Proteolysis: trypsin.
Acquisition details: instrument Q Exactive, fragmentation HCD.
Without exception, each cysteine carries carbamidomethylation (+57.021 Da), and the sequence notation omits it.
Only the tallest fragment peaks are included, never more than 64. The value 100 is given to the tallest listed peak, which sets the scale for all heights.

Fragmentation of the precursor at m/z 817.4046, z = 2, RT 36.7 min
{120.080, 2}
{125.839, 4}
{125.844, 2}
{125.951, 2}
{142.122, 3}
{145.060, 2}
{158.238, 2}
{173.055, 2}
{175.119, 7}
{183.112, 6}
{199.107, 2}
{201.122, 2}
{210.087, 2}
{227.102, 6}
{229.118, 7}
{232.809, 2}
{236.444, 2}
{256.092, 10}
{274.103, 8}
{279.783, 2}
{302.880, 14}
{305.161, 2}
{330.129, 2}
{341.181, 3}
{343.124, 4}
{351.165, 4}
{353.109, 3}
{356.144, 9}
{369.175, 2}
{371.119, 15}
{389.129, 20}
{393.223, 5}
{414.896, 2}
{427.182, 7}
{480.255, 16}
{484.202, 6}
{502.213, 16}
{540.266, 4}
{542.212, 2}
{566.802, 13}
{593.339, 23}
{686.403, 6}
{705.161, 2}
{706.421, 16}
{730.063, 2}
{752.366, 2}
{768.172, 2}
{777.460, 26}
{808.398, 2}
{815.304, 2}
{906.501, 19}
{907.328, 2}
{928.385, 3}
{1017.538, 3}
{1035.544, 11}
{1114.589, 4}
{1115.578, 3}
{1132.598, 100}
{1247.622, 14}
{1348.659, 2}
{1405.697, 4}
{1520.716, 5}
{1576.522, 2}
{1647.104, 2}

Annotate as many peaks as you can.
immonium F (120.080), int. N(deam)G-CO (145.060), int. N(deam)G (173.055), y1 (175.119), int. PE-CO (199.107), a2 (201.122), int. PE (227.102), b2 (229.118), int. N(deam)GT-H2O (256.092), int. N(deam)GT (274.103), y2-NH3 (305.161), int. EEA (330.129), int. PEE (356.144), b4-H2O (369.175), int. N(deam)GTD (389.129), y3 (393.223), int. PEEA (427.182), y4 (480.255), b5-H2O (484.202), b5 (502.213), int. PEEAI (540.266), y10²⁺ (566.802), y5 (593.339), y6 (706.421), y7 (777.460), p-H2O²⁺ (808.398), y8 (906.501), b9 (928.385), y9-H2O (1017.538), y9 (1035.544), y10-H2O (1114.589), y10-NH3 (1115.578), y10 (1132.598), y11 (1247.622), y12 (1348.659), y13 (1405.697), y14 (1520.716)

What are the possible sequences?
#1 LN(deam)GTDPEEAILSAFR - 0.99

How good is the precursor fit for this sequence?
Theoretical m/z 817.4070; mass error -3.0 ppm.

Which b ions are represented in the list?
b2, b5 and b9.